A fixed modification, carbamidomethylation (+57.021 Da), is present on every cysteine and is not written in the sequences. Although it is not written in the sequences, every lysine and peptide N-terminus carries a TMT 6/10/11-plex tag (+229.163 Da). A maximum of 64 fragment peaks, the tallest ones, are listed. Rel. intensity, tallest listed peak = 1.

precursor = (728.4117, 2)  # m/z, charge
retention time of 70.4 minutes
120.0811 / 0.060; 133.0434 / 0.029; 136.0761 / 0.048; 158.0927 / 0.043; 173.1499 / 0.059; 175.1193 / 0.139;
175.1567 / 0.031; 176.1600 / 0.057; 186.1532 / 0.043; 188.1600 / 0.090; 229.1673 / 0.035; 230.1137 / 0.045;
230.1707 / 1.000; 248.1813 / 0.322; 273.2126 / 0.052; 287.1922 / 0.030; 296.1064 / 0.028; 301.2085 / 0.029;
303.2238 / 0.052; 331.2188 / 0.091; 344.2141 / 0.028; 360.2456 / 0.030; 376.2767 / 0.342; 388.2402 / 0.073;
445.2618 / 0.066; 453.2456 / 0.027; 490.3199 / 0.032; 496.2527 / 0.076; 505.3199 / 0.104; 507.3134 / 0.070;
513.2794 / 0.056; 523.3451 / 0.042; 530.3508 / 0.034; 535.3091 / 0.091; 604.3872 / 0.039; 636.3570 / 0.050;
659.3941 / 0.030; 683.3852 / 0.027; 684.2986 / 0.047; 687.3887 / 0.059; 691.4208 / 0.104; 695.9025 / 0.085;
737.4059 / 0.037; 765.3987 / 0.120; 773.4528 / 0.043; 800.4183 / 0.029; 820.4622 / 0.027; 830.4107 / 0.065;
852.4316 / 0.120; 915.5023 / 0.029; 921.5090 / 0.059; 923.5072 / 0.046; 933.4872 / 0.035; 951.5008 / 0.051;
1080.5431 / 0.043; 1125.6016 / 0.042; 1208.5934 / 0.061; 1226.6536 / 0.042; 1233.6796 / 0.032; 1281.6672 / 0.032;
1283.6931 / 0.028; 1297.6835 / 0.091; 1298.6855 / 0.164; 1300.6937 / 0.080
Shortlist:
- TGFTESVEK | 0.99
Modifications: only the fixed ones
Explained intensity: 53%
Protein match: Pericentriolar material 1 protein (Pcm1, Q9R0L6)
Order not shown by the fragments: none
Fragment matches: 376.2767 = y1 +K, 505.3199 = y2 +E, 604.3872 = y3 +V, 691.4208 = y4 +S, 820.4622 = y5 +E, 921.5090 = y6 +T, 1125.6016 = y8 +GF, 331.2188 = b1 +T, 388.2402 = b2 +G, 535.3091 = b3 +F, 636.3570 = b4 +T, 765.3987 = b5 +E, 852.4316 = b6 +S, 951.5008 = b7 +V, 1080.5431 = b8 +E, 933.4872 = b7-H2O, 303.2238 = a1, 360.2456 = a2, 507.3134 = a3, 737.4059 = a5, 923.5072 = a7, 120.0811 = immonium F, 230.1707 = whole tag

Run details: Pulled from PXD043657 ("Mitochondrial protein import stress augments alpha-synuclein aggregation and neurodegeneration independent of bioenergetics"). Sample source (organism): Mus musculus. Conditions of this sample: material: spinal cord, Triton X-100 insoluble fraction; extract: 0.5% Triton X-100 insoluble fraction. Protein cleavage by trypsin. Acquired on Orbitrap Fusion Lumos.